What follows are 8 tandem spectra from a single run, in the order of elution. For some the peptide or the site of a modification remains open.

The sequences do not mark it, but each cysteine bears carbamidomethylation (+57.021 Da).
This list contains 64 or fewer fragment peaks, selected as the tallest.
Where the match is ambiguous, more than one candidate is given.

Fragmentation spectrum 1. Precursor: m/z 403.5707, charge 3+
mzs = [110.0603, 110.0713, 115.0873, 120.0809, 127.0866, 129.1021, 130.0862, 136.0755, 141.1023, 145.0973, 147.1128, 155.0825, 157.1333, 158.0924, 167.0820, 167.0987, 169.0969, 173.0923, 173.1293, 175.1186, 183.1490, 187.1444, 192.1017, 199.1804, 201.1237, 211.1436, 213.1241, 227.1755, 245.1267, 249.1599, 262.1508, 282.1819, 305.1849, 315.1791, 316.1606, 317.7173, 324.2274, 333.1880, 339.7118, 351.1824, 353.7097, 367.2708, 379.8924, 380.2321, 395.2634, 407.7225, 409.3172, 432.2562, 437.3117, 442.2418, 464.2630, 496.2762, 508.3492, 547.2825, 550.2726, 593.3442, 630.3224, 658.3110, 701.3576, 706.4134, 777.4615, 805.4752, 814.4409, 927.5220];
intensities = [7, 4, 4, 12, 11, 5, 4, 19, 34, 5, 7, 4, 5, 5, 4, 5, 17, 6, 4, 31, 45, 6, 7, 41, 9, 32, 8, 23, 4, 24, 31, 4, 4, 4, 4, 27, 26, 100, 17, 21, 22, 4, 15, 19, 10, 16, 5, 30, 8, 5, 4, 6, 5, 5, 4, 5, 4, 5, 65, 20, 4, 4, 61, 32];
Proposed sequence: APILIAT[-18.0106]DVASR
Estimated confidence: 85%
Lower-ranked matches: other [15%]
Modifications: dehydration on T7 | Bonds covered: 11 of 11 | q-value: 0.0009
Peak identities: 127.0866 AT[-18.0106]-CO internal; 141.1023 a_2; 155.0825 AT[-18.0106] internal; 158.0924 y_1-NH3; 167.0987 y_3²⁺; 169.0969 b_2; 175.1186 y_1; 183.1490 PI-CO internal; 199.1804 IL-CO internal; 211.1436 PI internal; 227.1755 IL internal; 245.1267 y_2-NH3; 262.1508 y_2; 282.1819 b_3; 315.1791 y_3-H2O; 316.1606 y_3-NH3; 324.2274 PIL internal; 333.1880 y_3; 351.1824 y_7²⁺; 367.2708 a_4; 379.8924 y_11³⁺; 395.2634 b_4; 407.7225 y_8²⁺; 432.2562 y_4; 437.3117 PILI internal; 464.2630 y_9²⁺; 508.3492 b_5; 547.2825 y_5; 630.3224 y_6; 701.3576 y_7; 814.4409 y_8; 927.5220 y_9

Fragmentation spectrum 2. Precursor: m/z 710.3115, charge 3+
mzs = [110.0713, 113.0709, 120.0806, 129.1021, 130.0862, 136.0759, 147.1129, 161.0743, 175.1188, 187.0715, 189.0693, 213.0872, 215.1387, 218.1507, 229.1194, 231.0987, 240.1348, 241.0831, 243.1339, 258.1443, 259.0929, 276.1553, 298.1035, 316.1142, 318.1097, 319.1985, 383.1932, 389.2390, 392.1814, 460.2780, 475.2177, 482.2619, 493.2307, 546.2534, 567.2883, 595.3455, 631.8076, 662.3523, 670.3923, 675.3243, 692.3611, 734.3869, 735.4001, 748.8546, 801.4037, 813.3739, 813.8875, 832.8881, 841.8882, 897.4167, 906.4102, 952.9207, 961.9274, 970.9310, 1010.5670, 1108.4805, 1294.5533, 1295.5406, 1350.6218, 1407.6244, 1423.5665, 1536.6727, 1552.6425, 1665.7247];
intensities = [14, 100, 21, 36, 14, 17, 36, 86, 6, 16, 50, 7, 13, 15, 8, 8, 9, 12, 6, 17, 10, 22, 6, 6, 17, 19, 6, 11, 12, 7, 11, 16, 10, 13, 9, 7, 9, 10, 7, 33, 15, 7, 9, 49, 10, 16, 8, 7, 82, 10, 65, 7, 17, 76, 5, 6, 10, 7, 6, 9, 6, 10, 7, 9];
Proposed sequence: GMEEGEFSEAREDMAALEK
Estimated confidence: 99%
Modifications: none | Bonds covered: 14 of 18 | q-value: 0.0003 | Termini: one end was not made by the enzyme
Peak identities: 120.0806 F immonium; 129.1021 y_1-H2O; 130.0862 y_1-NH3; 147.1129 y_1; 161.0743 a_2; 187.0715 EG internal; 189.0693 b_2; 215.1387 LE-CO internal; 231.0987 EE-CO internal; 241.0831 EE-H2O internal; 243.1339 LE internal; 258.1443 y_2-H2O; 259.0929 EE internal; 276.1553 y_2; 298.1035 EEG-H2O internal; 316.1142 EEG internal; 318.1097 b_3; 389.2390 y_3; 460.2780 y_4; 567.2883 y_10²⁺; 631.8076 y_11²⁺; 662.3523 y_6; 675.3243 y_12²⁺; 748.8546 y_13²⁺; 813.3739 y_14²⁺; 832.8881 y_15-H2O²⁺; 841.8882 y_15²⁺; 897.4167 y_16-H2O²⁺; 906.4102 y_8; 961.9274 y_17-H2O²⁺; 970.9310 y_17²⁺; 1665.7247 y_15-NH3

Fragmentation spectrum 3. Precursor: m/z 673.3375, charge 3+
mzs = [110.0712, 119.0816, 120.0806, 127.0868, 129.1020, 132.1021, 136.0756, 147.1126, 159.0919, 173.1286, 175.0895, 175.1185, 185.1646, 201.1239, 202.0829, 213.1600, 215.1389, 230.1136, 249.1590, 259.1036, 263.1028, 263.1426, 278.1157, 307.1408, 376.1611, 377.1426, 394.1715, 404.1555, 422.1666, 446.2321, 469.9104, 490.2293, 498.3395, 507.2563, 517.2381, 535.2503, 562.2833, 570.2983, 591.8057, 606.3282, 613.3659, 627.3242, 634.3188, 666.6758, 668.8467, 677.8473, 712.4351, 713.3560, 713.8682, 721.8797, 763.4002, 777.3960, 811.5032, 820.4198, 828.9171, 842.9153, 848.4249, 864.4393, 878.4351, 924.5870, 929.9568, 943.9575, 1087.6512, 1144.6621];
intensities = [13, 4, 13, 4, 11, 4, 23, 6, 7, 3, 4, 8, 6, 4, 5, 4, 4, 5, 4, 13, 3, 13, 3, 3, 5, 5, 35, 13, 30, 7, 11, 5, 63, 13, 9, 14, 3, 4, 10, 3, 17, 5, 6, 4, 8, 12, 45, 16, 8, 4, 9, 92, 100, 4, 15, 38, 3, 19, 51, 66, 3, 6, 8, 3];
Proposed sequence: LRPDRVAMQDATAQMAML
Estimated confidence: 90%
Modifications: none | Bonds covered: 7 of 17 | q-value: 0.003 | Termini: one end was not made by the enzyme
Peak identities: 127.0868 b_2-NH3²⁺; 132.1021 y_1; 175.1185 b_3-H2O²⁺; 263.1426 y_2; 591.8057 b_10²⁺; 627.3242 b_11²⁺; 668.8467 b_12-H2O²⁺; 677.8473 b_12²⁺; 777.3960 b_14²⁺; 842.9153 b_15²⁺; 878.4351 b_16²⁺; 943.9575 b_17²⁺

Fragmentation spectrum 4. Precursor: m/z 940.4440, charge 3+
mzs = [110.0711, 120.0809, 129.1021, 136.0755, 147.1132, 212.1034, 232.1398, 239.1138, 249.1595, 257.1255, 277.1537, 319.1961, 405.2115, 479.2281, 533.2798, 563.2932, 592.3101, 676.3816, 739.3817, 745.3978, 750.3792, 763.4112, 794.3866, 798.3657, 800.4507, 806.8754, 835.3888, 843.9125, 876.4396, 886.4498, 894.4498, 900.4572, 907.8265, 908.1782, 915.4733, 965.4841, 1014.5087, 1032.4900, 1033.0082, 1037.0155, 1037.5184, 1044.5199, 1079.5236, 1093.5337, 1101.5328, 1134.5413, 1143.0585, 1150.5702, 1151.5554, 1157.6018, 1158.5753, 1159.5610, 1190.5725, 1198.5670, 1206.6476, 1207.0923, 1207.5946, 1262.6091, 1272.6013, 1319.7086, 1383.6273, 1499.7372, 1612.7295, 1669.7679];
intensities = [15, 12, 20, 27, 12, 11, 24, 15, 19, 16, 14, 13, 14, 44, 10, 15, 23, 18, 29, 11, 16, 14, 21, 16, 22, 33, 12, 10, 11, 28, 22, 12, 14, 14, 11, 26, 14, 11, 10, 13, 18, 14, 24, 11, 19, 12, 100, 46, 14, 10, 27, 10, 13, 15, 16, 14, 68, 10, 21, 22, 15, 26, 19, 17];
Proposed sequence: HTGPGILSMANAGPNT[+27.9949]NGSQFFICTAK
Estimated confidence: 85%
Lower-ranked matches: other [15%]
Modifications: formylation on T16 | Bonds covered: 20 of 26 | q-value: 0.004
Peak identities: 110.0711 H immonium; 120.0809 F immonium; 129.1021 y_1-H2O; 147.1132 y_1; 212.1034 PN internal; 239.1138 b_2; 257.1255 ANA internal; 319.1961 y_3; 479.2281 y_4; 563.2932 b_6; 592.3101 y_5; 676.3816 b_7; 739.3817 y_6; 745.3978 b_8-H2O; 763.4112 b_8; 798.3657 y_14-NH3²⁺; 806.8754 y_14²⁺; 835.3888 y_15²⁺; 876.4396 b_9-H2O; 886.4498 y_7; 894.4498 b_9; 965.4841 b_10; 1014.5087 y_8; 1079.5236 b_11; 1101.5328 y_9; 1150.5702 b_12; 1158.5753 y_10; 1190.5725 b_13-NH3; 1207.5946 b_13; 1262.6091 y_24²⁺; 1272.6013 y_11; 1383.6273 y_12-H2O; 1612.7295 y_14; 1669.7679 y_15

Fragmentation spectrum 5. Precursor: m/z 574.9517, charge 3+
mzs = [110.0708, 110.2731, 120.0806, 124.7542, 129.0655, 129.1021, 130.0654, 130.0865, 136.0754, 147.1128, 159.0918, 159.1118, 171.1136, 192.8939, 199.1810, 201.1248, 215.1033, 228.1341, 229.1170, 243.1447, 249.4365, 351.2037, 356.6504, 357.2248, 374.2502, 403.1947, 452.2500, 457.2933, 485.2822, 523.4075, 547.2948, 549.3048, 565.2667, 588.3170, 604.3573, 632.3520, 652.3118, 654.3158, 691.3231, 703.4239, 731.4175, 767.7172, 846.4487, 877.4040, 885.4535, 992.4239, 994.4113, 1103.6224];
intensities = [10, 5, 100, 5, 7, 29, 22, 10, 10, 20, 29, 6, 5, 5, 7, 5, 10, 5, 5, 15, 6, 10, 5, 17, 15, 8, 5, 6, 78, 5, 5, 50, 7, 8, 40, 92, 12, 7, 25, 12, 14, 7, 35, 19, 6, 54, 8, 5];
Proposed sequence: not identified

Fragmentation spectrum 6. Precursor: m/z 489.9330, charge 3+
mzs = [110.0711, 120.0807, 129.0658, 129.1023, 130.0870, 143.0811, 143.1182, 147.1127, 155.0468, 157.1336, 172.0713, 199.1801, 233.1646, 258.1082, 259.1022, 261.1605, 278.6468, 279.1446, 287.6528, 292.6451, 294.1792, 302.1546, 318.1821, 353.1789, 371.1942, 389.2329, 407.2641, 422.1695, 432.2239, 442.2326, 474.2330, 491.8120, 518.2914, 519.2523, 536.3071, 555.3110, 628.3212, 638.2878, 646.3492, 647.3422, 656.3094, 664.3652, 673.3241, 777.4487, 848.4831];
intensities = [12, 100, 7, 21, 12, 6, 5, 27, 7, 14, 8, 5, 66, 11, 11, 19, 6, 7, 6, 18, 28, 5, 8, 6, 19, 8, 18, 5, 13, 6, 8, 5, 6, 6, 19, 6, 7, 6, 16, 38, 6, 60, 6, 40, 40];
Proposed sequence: FIGNSTAIQELFK
Estimated confidence: 99%
Modifications: none | Bonds covered: 11 of 12 | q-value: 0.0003 | Termini: one end was not made by the enzyme
Peak identities: 120.0807 F immonium; 129.1023 y_1-H2O; 130.0870 y_1-NH3; 147.1127 y_1; 172.0713 GN internal; 233.1646 a_2; 258.1082 QE internal; 259.1022 GNS internal; 261.1605 b_2; 294.1792 y_2; 318.1821 b_3; 353.1789 IQE-H2O internal; 371.1942 IQE internal; 389.2329 y_6²⁺; 407.2641 y_3; 432.2239 b_4; 518.2914 y_4-H2O; 519.2523 b_5; 536.3071 y_4; 646.3492 y_5-H2O; 647.3422 y_5-NH3; 664.3652 y_5; 673.3241 b_7-H2O; 777.4487 y_6; 848.4831 y_7

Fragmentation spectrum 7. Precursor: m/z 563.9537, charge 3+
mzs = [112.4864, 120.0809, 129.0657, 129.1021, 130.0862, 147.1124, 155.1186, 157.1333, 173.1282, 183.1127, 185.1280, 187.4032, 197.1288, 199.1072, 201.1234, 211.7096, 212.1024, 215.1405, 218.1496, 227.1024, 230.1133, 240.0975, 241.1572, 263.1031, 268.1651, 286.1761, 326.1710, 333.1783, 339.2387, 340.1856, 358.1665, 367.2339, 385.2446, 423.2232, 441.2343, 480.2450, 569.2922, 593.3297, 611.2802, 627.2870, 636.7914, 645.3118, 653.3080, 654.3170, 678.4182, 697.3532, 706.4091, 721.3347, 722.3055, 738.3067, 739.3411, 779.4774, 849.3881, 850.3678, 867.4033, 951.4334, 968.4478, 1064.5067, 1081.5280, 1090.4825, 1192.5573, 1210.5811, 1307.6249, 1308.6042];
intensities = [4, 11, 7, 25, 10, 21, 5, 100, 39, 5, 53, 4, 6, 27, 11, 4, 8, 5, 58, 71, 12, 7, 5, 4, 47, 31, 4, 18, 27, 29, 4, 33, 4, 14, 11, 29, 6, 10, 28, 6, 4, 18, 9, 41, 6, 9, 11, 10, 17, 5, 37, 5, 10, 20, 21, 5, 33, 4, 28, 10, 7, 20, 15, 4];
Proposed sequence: ALTVP[+15.9949]E[-18.0106]LTQQMFDAK
Estimated confidence: 90%
Modifications: oxidation on P5 and dehydration on E6 | Bonds covered: 13 of 14
Peak identities: 120.0809 F immonium; 129.1021 y_1-H2O; 130.0862 y_1-NH3; 147.1124 y_1; 157.1333 a_2; 185.1280 b_2; 197.1288 LT-H2O internal; 201.1234 y_2-NH3; 212.1024 TQ-H2O internal; 215.1405 LT internal; 218.1496 y_2; 230.1133 TQ internal; 263.1031 FD internal; 268.1651 b_3-H2O; 286.1761 b_3; 326.1710 E[-18.0106]LT internal; 333.1783 y_3; 367.2339 b_4-H2O; 385.2446 b_4; 480.2450 y_4; 611.2802 y_5; 653.3080 y_11²⁺; 721.3347 y_6-H2O; 722.3055 y_6-NH3; 739.3411 y_6; 849.3881 y_7-H2O; 850.3678 y_7-NH3; 867.4033 y_7; 951.4334 y_8-NH3; 968.4478 y_8; 1064.5067 y_9-NH3; 1081.5280 y_9; 1192.5573 y_10

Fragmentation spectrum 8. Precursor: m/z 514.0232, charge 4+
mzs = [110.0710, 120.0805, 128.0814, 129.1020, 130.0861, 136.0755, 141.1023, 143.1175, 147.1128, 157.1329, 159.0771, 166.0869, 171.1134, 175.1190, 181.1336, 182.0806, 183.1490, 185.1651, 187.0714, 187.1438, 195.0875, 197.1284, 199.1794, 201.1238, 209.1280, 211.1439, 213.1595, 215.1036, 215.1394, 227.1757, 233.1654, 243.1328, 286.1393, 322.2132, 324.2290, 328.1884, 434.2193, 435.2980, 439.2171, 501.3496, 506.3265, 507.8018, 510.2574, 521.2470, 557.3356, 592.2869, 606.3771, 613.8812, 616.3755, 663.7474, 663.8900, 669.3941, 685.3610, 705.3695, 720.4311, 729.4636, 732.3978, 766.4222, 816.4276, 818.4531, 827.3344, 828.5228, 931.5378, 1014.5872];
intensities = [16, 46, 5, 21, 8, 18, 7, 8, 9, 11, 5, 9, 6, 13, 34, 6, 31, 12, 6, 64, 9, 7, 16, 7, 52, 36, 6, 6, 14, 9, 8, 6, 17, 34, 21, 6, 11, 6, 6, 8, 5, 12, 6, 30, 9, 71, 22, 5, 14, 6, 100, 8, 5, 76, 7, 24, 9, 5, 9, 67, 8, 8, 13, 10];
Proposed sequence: GHYTEGAE[-18.0106]LVDAVLDVVRK
Estimated confidence: 25%
Lower-ranked matches: GHYT[-18.0106]EGAELVDAVLDVVRK [10%]; other [65%]
The doubt is over which residue is modified.
Peak identities for the leading candidate: 110.0710 H immonium; 129.1020 y_1-H2O; 130.0861 y_1-NH3; 136.0755 Y immonium; 147.1128 y_1; 195.0875 b_2; 501.3496 y_4; 507.8018 y_9²⁺; 557.3356 y_10²⁺; 613.8812 y_11²⁺; 616.3755 y_5; 669.3941 y_12²⁺; 729.4636 y_6; 827.3344 b_8; 828.5228 y_7; 1014.5872 y_9

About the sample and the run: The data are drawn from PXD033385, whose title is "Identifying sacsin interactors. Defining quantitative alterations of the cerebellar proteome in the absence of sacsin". Organisms in this study: Homo sapiens and Mus musculus. Mouse cerebellum lysed in 8 M urea, in-solution trypsin digestion, label-free nLC-ESI-MS/MS on Orbitrap Exploris 480; sacsin immunoprecipitation eluates from differentiated SH-SY5Y cells analysed on Q Exactive HF. Conditions of this sample: strain: C57BL/6; material: cerebellum; genotype: Sacs knockout; extract: whole tissue lysate (8 M urea); method: Orbitrap Exploris 480. Digestion of the proteins employed trypsin. The spectra were recorded with HCD fragmentation.